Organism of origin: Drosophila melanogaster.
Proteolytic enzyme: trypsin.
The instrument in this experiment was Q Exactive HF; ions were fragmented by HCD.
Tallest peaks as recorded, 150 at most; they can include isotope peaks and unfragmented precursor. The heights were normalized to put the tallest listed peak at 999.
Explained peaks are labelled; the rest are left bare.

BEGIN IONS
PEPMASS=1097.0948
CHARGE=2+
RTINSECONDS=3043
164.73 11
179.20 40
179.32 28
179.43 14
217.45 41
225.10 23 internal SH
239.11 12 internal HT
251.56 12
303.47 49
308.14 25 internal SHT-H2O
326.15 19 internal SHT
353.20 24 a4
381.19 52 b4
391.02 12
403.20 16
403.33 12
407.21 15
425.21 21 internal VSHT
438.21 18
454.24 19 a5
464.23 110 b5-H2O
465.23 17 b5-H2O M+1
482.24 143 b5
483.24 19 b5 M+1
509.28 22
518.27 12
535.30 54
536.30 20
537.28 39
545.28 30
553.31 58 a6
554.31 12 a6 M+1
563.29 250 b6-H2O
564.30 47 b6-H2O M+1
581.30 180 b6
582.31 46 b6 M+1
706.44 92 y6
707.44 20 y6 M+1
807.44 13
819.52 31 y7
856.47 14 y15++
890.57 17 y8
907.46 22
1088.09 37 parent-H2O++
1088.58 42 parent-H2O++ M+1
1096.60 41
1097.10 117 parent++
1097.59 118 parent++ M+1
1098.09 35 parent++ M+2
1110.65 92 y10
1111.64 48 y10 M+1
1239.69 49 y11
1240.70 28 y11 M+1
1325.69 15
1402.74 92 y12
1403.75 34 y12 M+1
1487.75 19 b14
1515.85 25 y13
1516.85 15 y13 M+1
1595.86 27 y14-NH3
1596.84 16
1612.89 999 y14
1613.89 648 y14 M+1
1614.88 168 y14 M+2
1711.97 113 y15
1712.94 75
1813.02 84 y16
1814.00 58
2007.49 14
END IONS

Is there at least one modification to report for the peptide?
No modifications to list.

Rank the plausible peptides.
- GVSHTVPIYEGYALPHAILR | 99%